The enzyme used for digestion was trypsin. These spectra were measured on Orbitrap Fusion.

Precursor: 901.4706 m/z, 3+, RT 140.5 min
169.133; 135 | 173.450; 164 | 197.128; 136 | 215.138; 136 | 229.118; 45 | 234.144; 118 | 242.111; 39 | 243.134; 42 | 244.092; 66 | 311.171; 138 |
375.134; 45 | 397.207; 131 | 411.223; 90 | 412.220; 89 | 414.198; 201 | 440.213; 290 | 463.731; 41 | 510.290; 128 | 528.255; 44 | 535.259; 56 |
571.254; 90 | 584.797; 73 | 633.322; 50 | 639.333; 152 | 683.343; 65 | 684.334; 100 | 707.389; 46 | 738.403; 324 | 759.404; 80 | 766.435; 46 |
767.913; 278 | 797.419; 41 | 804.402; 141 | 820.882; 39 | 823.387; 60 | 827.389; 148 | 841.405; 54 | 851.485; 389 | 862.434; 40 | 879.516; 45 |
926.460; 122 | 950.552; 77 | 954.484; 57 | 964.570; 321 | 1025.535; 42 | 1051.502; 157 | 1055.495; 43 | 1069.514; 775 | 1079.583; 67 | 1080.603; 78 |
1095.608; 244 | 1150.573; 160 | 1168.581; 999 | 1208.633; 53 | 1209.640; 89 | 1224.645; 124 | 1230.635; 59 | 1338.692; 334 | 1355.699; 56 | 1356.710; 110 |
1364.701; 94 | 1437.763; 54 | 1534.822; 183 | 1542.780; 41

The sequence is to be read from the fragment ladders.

Converting the precursor at m/z 901.4706 (3+) to neutral mass gives 2701.390 Da.

y series from the C-terminal end, starting value H2O + H+ (19.018):
y2 234.144: +215.126 = a gap, perhaps K + S
y3 397.207: +163.063 = Y
y4 510.290: +113.083 = L/I
y5 639.333: +129.043 = E
y6 738.403: +99.070 = V
y7 851.485: +113.082 = L/I
y8 964.570: +113.085 = L/I
y9 1095.608: +131.038 = M
y10 1224.645: +129.037 = E
y11 1338.692: +114.047 = N
y12 1437.763: +99.071 = V
y13 1534.822: +97.059 = P
From the end of the y ladder to the whole peptide (MH+): 1167.58 = an unassigned stretch

The b ladder begins at 1.007 (a proton) and is read from the N-terminus:
b2 243.134: +242.127 = a gap, perhaps E + L/I, or K + N
b? 841.405: +598.271 = an unassigned stretch
b? 954.484: +113.079 = L/I
b? 1069.514: +115.030 = D
b? 1168.581: +99.067 = V
b? 1364.701: +196.120 = a gap, perhaps P + V

Combined: [gap 242.127][gap 598.271]LDVPVNEMLLVELY[gap 215.126]. These steps give only the mass of each gap. Mass does not tell L from I, so L stands for either.

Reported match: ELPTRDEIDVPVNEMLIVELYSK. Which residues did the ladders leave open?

242.127: EL, 242.127 by calculation
598.271: PTRDE, 598.271 by calculation
215.126: SK, 215.127 by calculation
Calculated mass 2701.388 Da; observed 2701.390 Da.

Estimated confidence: 0.99
Fragment assignments:
169.133	int. VP-CO
197.128	int. VP
215.138	a2
229.118	int. ID
234.144	y2
243.134	b2
244.092	int. NE
311.171	int. PVN
375.134	int. NEM
397.207	y3
411.223	int. DVPV
440.213	int. PVNE
510.290	y4
535.259	b9++
571.254	int. PVNEM
584.797	b10++
633.322	b11++
639.333	y5
684.334	int. PVNEML
738.403	y6
759.404	y13-NH3++
767.913	y13++
804.402	b14++
823.387	b7-H2O
841.405	b7
851.485	y7
926.460	b16++
954.484	b8
964.570	y8
1051.502	b9-H2O
1069.514	b9
1095.608	y9
1150.573	b10-H2O
1168.581	b10
1224.645	y10
1230.635	y21++
1338.692	y11
1364.701	b12
1437.763	y12
1534.822	y13